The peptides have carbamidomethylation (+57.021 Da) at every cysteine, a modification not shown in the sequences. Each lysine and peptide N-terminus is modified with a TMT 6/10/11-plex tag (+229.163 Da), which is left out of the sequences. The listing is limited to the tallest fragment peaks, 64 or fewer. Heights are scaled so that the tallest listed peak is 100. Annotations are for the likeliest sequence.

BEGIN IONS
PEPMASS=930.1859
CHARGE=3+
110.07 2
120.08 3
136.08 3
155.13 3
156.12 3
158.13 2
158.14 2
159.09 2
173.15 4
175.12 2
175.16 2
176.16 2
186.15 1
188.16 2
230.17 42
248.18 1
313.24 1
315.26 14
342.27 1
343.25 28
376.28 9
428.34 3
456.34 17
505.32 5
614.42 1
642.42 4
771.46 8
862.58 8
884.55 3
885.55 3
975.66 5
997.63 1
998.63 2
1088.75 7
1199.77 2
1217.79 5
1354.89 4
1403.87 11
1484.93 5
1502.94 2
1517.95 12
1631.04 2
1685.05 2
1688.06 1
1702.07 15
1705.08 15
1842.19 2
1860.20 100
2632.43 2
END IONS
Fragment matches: 175.12: y1 +R | 230.17: intact tag
Putative peptide: TQEQLEVLESLKQELATSQR
Match probability: 0.60
Could also be: DSTVRSEMPLSCVVHKQK, probability 0.15
Another sequence also explains some of the peaks.
Observed mass: 2787.536 Da

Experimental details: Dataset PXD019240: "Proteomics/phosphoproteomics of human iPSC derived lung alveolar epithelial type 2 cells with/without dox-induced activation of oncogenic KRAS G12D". The analysed material came from Homo sapiens. The sample: strain: iPSC line with NKX2-1 GFP and SFTPC tdTomato reporters; material: iPSC-derived alveolar epithelial type 2 cells; genotype: doxycycline-inducible KRAS G12D in AAVS1; extract: whole proteome; tmt mix: doxycycline vs vehicle. The proteins underwent trypsin digestion. The mass spectrometer used for acquisition was Q Exactive HF-X. Fragment peaks have been charge-reduced to 1+ wherever their charge could be determined.